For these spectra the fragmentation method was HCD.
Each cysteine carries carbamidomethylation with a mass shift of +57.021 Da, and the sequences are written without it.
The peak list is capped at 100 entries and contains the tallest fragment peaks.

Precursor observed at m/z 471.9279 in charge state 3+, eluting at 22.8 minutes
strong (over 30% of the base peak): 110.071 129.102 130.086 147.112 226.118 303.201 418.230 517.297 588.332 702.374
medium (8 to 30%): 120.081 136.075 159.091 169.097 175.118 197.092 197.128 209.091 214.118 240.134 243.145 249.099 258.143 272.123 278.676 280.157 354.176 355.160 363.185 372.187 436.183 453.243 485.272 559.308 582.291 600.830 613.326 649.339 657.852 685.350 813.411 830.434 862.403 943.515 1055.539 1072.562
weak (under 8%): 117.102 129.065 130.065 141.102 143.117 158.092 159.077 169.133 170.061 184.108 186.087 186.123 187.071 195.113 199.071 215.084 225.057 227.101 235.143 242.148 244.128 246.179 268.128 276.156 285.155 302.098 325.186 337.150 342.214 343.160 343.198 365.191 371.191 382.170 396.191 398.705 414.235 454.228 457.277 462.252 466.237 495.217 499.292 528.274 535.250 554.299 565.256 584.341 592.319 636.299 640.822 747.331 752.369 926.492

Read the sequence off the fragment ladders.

Precursor (3+) at m/z 471.9279: neutral mass 1412.762 Da.

y fragments, read from the C-terminus, starting with one water and one proton (19.018):
y1 147.112: +128.094 = K
y2 246.179: +99.067 = V
y3 303.201: +57.022 = G
y4 418.230: +115.029 = maybe D
y5 517.297: +99.067 = V
y6 588.332: +71.035 = A
y7 702.374: +114.042 = N
y8 830.434: +128.060 = Q
y9 943.515: +113.081 = L/I
y10 1072.562: +129.047 = E
Going from the last y ion to the whole peptide (MH+): 341.21 = a gap of unknown composition

b series from the N-terminal end, starting value H+ (1.007):
b2 214.118: +213.111 = a gap that could be G + R, or N + V
b3 342.214: +128.096 = K
b5 584.341: +242.127 = a gap that could be E + L/I, or K + N

Sequence with mass gaps: <213.111>KELQNAV<115.029>GVK. Each L may be isoleucine.

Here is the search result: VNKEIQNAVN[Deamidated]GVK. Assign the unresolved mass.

VN accounts for the 213.111 gap (calc. 213.111).
N[Deamidated] accounts for the 115.029 gap (calc. 115.027).
Its calculated mass is 1412.762 Da, and the precursor gives 1412.762.

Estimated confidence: almost certain, 99%
Ion assignments: 129.102 = y1-H2O; 130.086 = y1-NH3; 147.112 = y1; 158.092 = int(NA-CO); 186.087 = int(NA); 186.123 = a2; 197.092 = b2-NH3; 214.118 = b2; 240.134 = int(KE-H2O); 242.148 = int(IQ); 243.145 = int(NK); 246.179 = y2; 258.143 = int(KE); 272.123 = int(VN[Deamidated]G); 285.155 = int(NAV); 303.201 = y3; 325.186 = b3-NH3; 342.214 = b3; 343.160 = int(AVN[Deamidated]G); 354.176 = int(NKE-H2O); 371.191 = int(EIQ); 372.187 = int(NKE); 418.230 = y4; 453.243 = b4-H2O; 454.228 = b4-NH3; 485.272 = int(NKEI); 517.297 = y5; 528.274 = y10-NH3++; 584.341 = b5; 588.332 = y6; 592.319 = y11-NH3++; 600.830 = y11++; 649.339 = y12-NH3++; 657.852 = y12++; 685.350 = y7-NH3; 702.374 = y7; 813.411 = y8-NH3; 830.434 = y8; 926.492 = y9-NH3; 943.515 = y9; 1055.539 = y10-NH3; 1072.562 = y10